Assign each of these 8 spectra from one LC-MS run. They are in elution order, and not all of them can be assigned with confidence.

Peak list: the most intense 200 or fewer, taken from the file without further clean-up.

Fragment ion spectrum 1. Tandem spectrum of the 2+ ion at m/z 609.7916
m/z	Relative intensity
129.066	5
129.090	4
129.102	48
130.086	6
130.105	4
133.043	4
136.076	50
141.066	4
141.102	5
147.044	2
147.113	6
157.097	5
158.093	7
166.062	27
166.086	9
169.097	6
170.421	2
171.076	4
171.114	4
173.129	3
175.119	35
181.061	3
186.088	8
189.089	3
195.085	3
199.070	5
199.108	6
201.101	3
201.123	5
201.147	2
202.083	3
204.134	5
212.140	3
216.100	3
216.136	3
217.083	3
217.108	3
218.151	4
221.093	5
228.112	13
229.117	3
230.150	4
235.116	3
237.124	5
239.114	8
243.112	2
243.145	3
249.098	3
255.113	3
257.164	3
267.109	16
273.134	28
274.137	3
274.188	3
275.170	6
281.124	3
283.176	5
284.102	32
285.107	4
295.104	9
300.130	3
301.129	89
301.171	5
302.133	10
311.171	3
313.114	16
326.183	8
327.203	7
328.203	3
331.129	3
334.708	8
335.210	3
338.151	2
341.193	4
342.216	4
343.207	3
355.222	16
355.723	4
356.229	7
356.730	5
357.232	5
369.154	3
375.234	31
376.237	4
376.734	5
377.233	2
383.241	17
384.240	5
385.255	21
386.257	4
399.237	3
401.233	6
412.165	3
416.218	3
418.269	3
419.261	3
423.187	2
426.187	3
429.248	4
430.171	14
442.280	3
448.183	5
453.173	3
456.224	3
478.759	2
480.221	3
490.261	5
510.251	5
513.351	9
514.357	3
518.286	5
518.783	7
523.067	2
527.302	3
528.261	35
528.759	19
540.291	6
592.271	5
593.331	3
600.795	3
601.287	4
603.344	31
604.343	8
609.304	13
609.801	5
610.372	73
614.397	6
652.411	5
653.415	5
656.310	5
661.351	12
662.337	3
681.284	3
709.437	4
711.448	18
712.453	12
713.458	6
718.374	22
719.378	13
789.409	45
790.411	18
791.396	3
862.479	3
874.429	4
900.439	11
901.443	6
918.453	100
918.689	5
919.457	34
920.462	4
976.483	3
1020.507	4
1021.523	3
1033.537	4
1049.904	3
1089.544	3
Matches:
  YHEADLDTVR (prob. 0.99)
Fragment ions: [(136.08, "imm Y"), (158.09, "y1-NH3+"), (173.13, "internal TV-CO"), (175.12, "y1+"), (199.07, "internal DT-H2O"), (201.12, "internal TV"), (217.08, "internal DT"), (229.12, "internal DL"), (239.11, "internal HE-CO"), (249.10, "internal HE-H2O"), (257.16, "y2-NH3+"), (267.11, "internal HE"), (273.13, "a2+"), (274.14, "a2+ M+1"), (274.19, "y2+"), (301.13, "b2+"), (302.13, "b2+ M+1"), (375.23, "y3+"), (376.24, "y3+ M+1"), (412.17, "b3-H2O+"), (430.17, "b3+"), (453.17, "internal HEAD"), (490.26, "y4+"), (528.26, "y9++"), (528.76, "y9++ M+1"), (603.34, "y5+"), (604.34, "y5+ M+1"), (718.37, "y6+"), (719.38, "y6+ M+1"), (789.41, "y7+"), (790.41, "y7+ M+1"), (900.44, "y8-H2O+"), (901.44, "y8-H2O+ M+1"), (918.45, "y8+"), (919.46, "y8+ M+1"), (920.46, "y8+ M+2")]

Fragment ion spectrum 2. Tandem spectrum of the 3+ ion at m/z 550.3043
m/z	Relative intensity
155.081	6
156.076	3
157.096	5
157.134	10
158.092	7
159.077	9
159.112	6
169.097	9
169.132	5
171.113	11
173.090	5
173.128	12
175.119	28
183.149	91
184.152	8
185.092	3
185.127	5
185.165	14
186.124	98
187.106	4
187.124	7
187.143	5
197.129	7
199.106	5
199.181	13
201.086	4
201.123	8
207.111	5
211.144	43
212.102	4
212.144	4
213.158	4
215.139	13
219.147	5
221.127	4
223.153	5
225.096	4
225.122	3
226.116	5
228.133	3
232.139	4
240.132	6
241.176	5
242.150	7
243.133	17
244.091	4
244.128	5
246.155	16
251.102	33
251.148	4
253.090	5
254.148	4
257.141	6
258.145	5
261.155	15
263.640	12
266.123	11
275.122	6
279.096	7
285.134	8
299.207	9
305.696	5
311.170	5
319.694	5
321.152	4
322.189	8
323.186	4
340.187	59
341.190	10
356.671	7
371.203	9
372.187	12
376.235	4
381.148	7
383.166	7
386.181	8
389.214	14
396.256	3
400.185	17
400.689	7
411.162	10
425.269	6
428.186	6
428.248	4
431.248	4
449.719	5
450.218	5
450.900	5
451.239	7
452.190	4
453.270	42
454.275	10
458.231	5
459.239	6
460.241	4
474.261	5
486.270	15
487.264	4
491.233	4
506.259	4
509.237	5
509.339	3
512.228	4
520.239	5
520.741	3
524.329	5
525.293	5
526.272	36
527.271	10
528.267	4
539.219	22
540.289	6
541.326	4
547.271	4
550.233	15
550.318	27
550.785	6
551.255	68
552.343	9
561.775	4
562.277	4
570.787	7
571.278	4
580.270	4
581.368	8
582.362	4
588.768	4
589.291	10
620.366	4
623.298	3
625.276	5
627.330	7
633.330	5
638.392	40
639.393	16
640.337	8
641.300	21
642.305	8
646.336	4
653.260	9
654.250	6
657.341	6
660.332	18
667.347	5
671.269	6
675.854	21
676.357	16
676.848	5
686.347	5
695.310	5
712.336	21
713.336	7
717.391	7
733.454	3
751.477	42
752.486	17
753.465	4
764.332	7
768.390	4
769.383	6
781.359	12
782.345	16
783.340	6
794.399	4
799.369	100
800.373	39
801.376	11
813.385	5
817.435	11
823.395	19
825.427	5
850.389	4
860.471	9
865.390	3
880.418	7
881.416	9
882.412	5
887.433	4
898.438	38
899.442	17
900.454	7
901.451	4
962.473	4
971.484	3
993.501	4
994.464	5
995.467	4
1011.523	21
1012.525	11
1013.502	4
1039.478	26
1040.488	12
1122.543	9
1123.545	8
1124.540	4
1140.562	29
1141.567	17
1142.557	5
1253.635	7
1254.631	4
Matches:
  LGKPIELVSADHQNK (prob. 0.99)
Fragment ions: [(171.11, "b2+"), (240.13, "internal VSA-H2O"), (244.13, "y2-NH3+"), (258.15, "internal VSA"), (261.16, "y2+"), (263.64, "y4++"), (299.21, "b3+"), (319.69, "b6++"), (321.15, "y5++"), (340.19, "internal PIE"), (341.19, "internal PIE M+1"), (356.67, "y6++"), (371.20, "y3-H2O+"), (372.19, "y3-NH3+"), (376.24, "b7++"), (389.21, "y3+"), (396.26, "b4+"), (400.19, "y7++"), (400.69, "y7++ M+1"), (411.16, "internal SADH"), (449.72, "y8++"), (450.22, "y8++ M+1"), (452.19, "internal ADHQ"), (453.27, "internal PIEL"), (454.28, "internal PIEL M+1"), (506.26, "y9++"), (509.34, "b5+"), (526.27, "y4+"), (527.27, "y4+ M+1"), (552.34, "internal PIELV"), (561.78, "y10-H2O++"), (562.28, "y10-H2O++ M+1"), (570.79, "y10++"), (627.33, "y11++"), (638.39, "b6+"), (639.39, "b6+ M+1"), (641.30, "y5+"), (642.31, "y5+ M+1"), (667.35, "y12-NH3++"), (675.85, "y12++"), (676.36, "y12++ M+1"), (695.31, "y6-NH3+"), (712.34, "y6+"), (713.34, "y6+ M+1"), (733.45, "b7-H2O+"), (751.48, "b7+"), (752.49, "b7+ M+1"), (781.36, "y7-H2O+"), (782.35, "y7-NH3+"), (799.37, "y7+"), (800.37, "y7+ M+1"), (801.38, "y7+ M+2"), (880.42, "y8-H2O+"), (881.42, "y8-NH3+"), (882.41, "y8-NH3+ M+1"), (898.44, "y8+"), (899.44, "y8+ M+1"), (993.50, "y9-H2O+"), (1011.52, "y9+"), (1012.53, "y9+ M+1"), (1122.54, "y10-H2O+"), (1123.55, "y10-H2O+ M+1"), (1124.54, "y10-H2O+ M+2"), (1140.56, "y10+"), (1141.57, "y10+ M+1"), (1253.64, "y11+"), (1254.63, "y11+ M+1")]

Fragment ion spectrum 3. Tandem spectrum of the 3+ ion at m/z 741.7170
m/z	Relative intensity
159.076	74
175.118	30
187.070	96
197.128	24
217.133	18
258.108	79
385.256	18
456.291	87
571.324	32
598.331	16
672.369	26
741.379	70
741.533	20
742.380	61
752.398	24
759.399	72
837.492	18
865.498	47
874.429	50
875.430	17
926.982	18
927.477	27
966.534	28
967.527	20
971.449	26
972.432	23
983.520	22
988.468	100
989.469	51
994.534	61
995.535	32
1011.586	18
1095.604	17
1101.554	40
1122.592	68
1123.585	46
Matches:
  DAALARPVAEQLNN[+0.9840]STDAPIR (prob. 0.98)
Fragment ions: [(159.08, "a2+"), (175.12, "y1+"), (187.07, "b2+"), (197.13, "internal PV"), (258.11, "b3+"), (385.26, "y3+"), (456.29, "y4+"), (571.32, "y5+"), (598.33, "b6+"), (672.37, "y6+"), (759.40, "y7+"), (837.49, "a9+"), (865.50, "b9+"), (874.43, "y8+"), (875.43, "y8+ M+1"), (926.98, "y17++"), (927.48, "y17++ M+1"), (966.53, "a10+"), (971.45, "y9-NH3+"), (983.52, "y18++"), (988.47, "y9+"), (989.47, "y9+ M+1"), (994.53, "b10+"), (995.54, "b10+ M+1"), (1101.55, "y10+"), (1122.59, "b11+")]

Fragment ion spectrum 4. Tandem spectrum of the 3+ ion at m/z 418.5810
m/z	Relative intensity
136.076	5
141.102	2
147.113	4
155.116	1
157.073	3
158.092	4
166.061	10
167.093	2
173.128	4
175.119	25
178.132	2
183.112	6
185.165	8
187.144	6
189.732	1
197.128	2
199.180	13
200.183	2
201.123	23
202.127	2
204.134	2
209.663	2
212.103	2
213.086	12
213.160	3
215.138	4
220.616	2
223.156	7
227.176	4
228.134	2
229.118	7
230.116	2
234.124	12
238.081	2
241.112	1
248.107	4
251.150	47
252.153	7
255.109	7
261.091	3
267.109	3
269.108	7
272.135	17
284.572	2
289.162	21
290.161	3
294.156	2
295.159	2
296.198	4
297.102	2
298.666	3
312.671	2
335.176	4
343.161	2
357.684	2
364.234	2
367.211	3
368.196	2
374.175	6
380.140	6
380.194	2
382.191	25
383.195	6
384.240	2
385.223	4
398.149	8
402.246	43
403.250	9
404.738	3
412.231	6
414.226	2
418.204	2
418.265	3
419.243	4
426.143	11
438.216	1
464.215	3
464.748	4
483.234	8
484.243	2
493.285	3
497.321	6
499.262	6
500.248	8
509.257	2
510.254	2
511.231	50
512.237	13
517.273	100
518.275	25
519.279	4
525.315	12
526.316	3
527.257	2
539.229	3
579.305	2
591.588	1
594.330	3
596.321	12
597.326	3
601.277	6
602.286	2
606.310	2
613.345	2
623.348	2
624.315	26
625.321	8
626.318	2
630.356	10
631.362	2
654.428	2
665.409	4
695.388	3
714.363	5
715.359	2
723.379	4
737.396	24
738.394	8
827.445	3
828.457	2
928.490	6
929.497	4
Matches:
  ILVTLLHEM[+57.0215]K (prob. 0.30)
  ILVTLLHEMK[+57.0215] (prob. 0.10)
These differ only in where the modification sits.
Fragment ions under the best match: [(147.11, "y1+"), (199.18, "a2+"), (200.18, "a2+ M+1"), (227.18, "b2+"), (335.18, "y2+"), (357.68, "y5++"), (414.23, "y6++"), (464.22, "y3+"), (464.75, "y7++"), (601.28, "y4+"), (602.29, "y4+ M+1"), (714.36, "y5+"), (715.36, "y5+ M+1"), (827.45, "y6+"), (928.49, "y7+"), (929.50, "y7+ M+1")]

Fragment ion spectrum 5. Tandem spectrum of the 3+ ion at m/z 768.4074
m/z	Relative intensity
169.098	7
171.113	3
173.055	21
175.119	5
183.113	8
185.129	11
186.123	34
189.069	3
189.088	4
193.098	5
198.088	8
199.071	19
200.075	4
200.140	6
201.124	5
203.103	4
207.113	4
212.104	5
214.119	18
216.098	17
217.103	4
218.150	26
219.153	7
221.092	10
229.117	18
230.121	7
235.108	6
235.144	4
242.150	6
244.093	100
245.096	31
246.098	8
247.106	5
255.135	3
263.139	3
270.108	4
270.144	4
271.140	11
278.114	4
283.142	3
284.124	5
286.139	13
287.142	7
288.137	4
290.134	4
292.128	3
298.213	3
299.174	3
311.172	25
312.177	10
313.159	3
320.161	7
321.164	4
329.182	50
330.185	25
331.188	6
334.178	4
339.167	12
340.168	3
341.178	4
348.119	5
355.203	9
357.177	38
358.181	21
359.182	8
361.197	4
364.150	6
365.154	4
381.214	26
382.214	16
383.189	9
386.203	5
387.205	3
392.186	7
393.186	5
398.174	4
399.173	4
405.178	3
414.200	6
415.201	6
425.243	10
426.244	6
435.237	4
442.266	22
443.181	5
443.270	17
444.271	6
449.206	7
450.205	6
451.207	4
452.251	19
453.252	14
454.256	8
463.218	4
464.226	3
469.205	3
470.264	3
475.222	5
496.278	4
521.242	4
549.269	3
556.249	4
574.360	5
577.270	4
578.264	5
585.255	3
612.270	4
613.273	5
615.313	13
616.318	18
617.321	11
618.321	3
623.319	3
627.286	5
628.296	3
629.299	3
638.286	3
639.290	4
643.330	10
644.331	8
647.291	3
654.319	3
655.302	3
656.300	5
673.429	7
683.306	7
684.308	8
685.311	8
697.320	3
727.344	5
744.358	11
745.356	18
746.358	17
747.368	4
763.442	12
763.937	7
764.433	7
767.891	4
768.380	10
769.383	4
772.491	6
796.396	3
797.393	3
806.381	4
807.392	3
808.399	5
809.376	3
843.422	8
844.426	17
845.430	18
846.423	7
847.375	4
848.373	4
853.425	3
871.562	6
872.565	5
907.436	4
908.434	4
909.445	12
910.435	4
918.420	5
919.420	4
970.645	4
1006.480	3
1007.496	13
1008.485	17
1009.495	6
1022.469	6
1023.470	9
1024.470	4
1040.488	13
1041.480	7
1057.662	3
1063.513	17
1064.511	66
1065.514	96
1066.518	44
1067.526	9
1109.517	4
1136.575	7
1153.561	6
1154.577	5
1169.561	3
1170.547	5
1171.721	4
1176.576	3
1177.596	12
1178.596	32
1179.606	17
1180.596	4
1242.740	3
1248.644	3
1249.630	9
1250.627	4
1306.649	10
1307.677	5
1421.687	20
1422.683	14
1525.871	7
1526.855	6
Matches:
  NVGMVYNPGEANSVVVVK[+57.0215]ELK (prob. 0.25)
  NVGMVYNPGEANSVVVVKELK[+57.0215] (prob. 0.15)
These differ only in where the modification sits.
Fragment ions under the best match: [(186.12, "a2+"), (214.12, "b2+"), (271.14, "b3+"), (574.36, "y4+"), (647.29, "b6-NH3+"), (673.43, "y5+"), (763.44, "y14++"), (763.94, "y14++ M+1"), (764.43, "y14++ M+2"), (772.49, "y6+"), (871.56, "y7+"), (872.57, "y7+ M+1"), (970.65, "y8+"), (1057.66, "y9+"), (1171.72, "y10+"), (1242.74, "y11+"), (1525.87, "y14+")]

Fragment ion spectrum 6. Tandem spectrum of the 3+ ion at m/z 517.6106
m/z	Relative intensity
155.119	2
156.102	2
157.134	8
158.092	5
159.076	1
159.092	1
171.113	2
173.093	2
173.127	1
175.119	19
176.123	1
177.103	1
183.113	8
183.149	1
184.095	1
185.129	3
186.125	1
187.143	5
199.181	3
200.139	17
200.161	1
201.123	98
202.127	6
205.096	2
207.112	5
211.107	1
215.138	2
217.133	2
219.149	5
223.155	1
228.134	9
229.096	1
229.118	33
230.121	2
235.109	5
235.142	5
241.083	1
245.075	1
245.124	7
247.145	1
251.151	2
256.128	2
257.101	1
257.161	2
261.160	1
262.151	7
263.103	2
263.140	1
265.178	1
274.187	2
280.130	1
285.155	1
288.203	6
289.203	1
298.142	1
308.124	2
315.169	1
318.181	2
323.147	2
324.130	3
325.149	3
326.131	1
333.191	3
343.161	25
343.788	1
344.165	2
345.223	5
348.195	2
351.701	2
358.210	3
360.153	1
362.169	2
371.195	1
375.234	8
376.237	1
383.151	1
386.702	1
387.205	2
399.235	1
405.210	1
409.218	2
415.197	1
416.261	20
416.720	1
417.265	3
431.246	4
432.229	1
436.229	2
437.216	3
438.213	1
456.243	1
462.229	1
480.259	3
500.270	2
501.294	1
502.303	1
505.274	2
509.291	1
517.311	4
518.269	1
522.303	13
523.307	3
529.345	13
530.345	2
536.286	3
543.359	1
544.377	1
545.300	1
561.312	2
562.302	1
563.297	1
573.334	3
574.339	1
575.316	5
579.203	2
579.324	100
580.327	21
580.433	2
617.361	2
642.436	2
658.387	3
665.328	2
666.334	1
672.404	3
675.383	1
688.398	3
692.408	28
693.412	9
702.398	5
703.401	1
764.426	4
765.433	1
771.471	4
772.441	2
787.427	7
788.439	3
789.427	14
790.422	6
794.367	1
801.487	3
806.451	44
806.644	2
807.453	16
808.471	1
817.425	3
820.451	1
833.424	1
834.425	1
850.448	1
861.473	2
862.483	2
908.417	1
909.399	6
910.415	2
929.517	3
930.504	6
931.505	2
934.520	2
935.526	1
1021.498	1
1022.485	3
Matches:
  GQ[+0.9840]HLVEEDLLAAVR (prob. 0.85)
Fragment ions: [(158.09, "y1-NH3+"), (159.08, "a2+"), (175.12, "y1+"), (176.12, "y1+ M+1"), (257.16, "y2-NH3+"), (265.18, "y5++"), (274.19, "y2+"), (324.13, "b3+"), (345.22, "y3+"), (399.24, "y4-NH3+"), (409.22, "a4+"), (416.26, "y4+"), (417.27, "y4+ M+1"), (437.22, "b4+"), (529.35, "y5+"), (530.35, "y5+ M+1"), (536.29, "b5+"), (642.44, "y6+"), (665.33, "b6+"), (666.33, "b6+ M+1"), (794.37, "b7+"), (909.40, "b8+"), (1022.49, "b9+")]

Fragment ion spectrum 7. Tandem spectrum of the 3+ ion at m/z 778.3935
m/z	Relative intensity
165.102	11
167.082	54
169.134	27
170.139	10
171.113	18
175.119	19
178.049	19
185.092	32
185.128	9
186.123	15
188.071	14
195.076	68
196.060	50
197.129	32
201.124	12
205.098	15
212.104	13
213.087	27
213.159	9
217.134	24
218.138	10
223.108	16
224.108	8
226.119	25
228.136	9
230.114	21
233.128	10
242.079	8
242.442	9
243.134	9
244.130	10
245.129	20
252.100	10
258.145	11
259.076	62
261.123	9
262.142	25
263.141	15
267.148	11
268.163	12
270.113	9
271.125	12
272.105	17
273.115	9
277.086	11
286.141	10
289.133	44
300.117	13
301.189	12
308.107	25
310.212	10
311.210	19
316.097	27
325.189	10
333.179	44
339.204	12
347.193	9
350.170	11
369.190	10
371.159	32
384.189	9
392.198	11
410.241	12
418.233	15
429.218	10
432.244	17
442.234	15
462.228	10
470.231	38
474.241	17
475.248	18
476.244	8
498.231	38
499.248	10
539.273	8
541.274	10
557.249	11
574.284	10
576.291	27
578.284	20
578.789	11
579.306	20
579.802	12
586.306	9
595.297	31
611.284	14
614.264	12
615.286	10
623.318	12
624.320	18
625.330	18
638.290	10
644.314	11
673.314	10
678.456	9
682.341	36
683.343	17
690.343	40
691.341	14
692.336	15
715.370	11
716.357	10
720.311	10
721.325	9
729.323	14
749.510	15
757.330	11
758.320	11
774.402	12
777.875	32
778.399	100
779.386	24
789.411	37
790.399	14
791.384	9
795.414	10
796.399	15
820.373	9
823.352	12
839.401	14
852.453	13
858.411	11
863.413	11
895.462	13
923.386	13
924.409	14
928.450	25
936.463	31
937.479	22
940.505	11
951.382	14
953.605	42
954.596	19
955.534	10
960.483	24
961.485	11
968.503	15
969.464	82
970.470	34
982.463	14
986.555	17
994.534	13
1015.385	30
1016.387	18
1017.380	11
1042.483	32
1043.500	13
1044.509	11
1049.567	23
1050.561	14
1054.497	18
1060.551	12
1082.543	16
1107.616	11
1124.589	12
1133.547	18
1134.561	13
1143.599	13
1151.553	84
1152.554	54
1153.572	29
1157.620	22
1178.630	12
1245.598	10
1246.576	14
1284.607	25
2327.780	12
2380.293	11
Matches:
  PGAIASQTSDNLELFVNTGAAEK (prob. 0.99)
Fragment ions: [(226.12, "b3+"), (258.15, "y2-H2O+"), (311.21, "a4+"), (339.20, "b4+"), (347.19, "y3+"), (410.24, "b5+"), (418.23, "y4+"), (475.25, "y5+"), (673.31, "y7-NH3+"), (690.34, "y7+"), (691.34, "y7+ M+1"), (778.40, "p+++"), (789.41, "y8+"), (928.45, "b10+"), (1042.48, "b11+"), (1049.57, "y10+"), (1050.56, "y10+ M+1"), (1284.61, "b13+")]

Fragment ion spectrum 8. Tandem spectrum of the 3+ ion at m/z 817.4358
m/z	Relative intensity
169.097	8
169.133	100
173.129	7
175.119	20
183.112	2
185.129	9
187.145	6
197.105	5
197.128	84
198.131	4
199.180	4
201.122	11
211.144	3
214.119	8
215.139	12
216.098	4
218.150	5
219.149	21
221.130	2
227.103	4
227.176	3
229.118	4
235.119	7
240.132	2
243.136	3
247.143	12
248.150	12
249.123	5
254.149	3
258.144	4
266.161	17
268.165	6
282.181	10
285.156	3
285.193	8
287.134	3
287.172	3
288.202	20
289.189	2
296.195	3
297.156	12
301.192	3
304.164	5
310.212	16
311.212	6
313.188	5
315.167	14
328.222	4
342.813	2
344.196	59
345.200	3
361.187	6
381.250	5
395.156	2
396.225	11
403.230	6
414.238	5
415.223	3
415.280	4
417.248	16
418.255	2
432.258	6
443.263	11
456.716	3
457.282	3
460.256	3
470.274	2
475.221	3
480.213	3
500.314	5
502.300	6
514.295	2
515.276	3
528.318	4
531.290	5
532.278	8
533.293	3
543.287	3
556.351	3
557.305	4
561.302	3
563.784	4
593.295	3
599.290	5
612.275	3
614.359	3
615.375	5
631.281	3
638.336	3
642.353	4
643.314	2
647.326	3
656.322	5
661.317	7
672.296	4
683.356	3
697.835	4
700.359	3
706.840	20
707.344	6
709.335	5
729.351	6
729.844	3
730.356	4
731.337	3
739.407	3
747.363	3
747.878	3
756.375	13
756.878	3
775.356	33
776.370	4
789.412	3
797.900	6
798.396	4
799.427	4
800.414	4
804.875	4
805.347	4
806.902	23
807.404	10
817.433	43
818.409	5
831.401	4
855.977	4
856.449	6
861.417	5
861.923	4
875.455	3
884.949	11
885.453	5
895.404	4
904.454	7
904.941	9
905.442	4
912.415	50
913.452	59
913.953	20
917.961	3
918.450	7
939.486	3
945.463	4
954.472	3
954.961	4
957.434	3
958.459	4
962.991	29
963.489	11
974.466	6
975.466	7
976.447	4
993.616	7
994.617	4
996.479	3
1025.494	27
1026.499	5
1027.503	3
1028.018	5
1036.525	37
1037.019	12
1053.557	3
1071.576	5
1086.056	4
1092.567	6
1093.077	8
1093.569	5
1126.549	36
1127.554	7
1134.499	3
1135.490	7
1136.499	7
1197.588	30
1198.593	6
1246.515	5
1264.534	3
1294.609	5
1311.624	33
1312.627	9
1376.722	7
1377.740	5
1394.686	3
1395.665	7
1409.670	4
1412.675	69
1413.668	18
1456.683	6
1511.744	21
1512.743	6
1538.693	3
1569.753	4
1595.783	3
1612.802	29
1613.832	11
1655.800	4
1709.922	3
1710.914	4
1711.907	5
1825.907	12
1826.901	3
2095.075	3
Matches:
  HKPEFTPHVDTGDFIIIVNAAK picked at isotope +1 (prob. 0.65)
Fragment ions: [(201.12, "y2-NH3+"), (218.15, "y2+"), (243.14, "y5-NH3++"), (248.15, "b2-H2O+"), (266.16, "b2+"), (289.19, "y3+"), (403.23, "y4+"), (502.30, "y5+"), (615.38, "y6+"), (731.34, "b13++"), (804.88, "b14++"), (861.42, "b15++"), (861.92, "b15++ M+1"), (917.96, "b16++"), (1092.57, "y20++"), (1093.08, "y20++ M+1"), (1093.57, "y20++ M+2"), (1376.72, "y13+"), (1709.92, "y16+"), (1710.91, "y16+ M+1"), (1711.91, "y16+ M+2")]

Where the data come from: Taxonomy: Cupriavidus metallidurans CH34. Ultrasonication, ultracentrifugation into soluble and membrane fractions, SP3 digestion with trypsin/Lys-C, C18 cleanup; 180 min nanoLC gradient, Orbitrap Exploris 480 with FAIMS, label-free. Sample details: medium: Tris-buffered mineral salt medium with sodium gluconate. Proteins were digested with trypsin. MS instrument: Orbitrap Exploris 480 | fragmentation: HCD.